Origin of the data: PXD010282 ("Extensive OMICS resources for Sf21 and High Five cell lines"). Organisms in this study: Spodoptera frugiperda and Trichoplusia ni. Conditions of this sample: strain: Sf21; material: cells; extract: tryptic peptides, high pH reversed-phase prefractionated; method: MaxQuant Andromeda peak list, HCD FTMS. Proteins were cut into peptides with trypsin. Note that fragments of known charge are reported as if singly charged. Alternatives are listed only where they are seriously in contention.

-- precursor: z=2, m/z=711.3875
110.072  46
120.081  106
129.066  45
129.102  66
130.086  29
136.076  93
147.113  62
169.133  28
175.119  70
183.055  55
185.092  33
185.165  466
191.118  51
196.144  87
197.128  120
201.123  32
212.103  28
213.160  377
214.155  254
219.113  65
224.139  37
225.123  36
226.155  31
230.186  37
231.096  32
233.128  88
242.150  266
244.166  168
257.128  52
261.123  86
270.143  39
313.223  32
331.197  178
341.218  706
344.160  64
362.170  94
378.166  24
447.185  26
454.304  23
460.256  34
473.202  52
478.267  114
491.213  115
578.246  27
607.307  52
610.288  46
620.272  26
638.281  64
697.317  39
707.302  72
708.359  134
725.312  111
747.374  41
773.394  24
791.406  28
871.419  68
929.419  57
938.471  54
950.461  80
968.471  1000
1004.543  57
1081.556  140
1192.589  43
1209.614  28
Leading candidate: VLQIPYTEFSPK (prob. 99%)
PTMs: none | Chemical formula: C68H104N14O19 | Calculated mass: 1420.7602 Da | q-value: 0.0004 | Measured neutral mass: 1420.760 Da | Order not shown by the fragments: V1-L2
Assignments:
147.113: y(1)
244.166: y(2)
331.197: y(3)
478.267: y(4)
607.307: y(5)
708.359: y(6)
871.419: y(7)
968.471: y(8)
1081.556: y(9)
1209.614: y(10)
213.160: b(2)
341.218: b(3)
454.304: b(4)
129.102: y(1)-H2O
130.086: y(1)-NH3
226.155: y(2)-H2O
460.256: y(4)-H2O
950.461: y(8)-H2O
1192.589: y(10)-NH3
185.165: a(2)
313.223: a(3)
185.092: internal SP
214.155: internal LQ-CO
231.096: internal TE
233.128: internal PY-CO
242.150: internal LQ
261.123: internal PY
344.160: internal PYT-H2O
362.170: internal PYT
378.166: internal TEF
491.213: internal PYTE
638.281: internal PYTEF
725.312: internal PYTEFS
120.081: imm F
136.076: imm Y